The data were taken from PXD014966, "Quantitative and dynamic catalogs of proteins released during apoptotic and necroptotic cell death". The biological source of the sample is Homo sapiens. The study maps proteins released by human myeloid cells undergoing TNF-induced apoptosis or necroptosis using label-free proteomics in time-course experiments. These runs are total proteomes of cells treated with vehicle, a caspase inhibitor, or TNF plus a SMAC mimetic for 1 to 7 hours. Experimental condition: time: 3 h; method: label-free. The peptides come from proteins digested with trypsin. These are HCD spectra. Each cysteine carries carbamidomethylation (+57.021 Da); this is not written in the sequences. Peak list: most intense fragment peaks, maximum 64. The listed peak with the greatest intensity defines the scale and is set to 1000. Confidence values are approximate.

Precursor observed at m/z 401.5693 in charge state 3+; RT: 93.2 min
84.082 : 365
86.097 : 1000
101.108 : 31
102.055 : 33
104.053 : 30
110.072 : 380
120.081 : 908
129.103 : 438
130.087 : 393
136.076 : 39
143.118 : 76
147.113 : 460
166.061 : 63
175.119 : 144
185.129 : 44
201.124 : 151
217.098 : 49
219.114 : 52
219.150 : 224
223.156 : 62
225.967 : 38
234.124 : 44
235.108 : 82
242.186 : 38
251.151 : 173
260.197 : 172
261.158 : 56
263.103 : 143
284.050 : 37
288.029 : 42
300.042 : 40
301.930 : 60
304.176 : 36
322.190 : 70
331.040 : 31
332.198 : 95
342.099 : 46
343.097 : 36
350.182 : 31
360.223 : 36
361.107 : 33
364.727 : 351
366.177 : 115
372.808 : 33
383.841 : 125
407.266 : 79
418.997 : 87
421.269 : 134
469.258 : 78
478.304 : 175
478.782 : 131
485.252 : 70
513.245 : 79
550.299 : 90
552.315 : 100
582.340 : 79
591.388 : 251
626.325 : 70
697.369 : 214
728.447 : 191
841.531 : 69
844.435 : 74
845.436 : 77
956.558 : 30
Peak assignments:
y1+ +K	147.11
y2+ +L	260.20
y3+ +F	407.27
y4+ +A	478.30
y5+ +L	591.39
y6+ +H	728.45
y6++	364.73
y7+ +I	841.53
y7++	421.27
y8+ +D	956.56
y8++	478.78
y9++ +F	552.32
y1-H2O+	129.10
y1-NH3+	130.09
y2-H2O+	242.19
a2+	219.15
internal LA	185.13
internal AF	219.11
internal IH-CO	223.16
internal FD-CO	235.11
internal IH	251.15
internal FL	261.16
internal FD	263.10
internal HLA	322.19
internal LAF	332.20
internal DIH	366.18
internal HLAF	469.26
internal FDIH	513.25
immonium K-NH3	84.08
immonium L/I	86.10
immonium K	101.11
immonium H	110.07
immonium F	120.08
Match: VFDIHLAFLK
Conf.: confident
Also possible: -
Mods: none
Elemental formula: C60H91N13O13
Calculated mass: 1201.6859 Da
Error: +0.1 ppm
Protein: Dedicator of cytokinesis protein 11 (DOCK11, Q5JSL3)
Taxon: Homo sapiens
Neutral mass: 1201.686 Da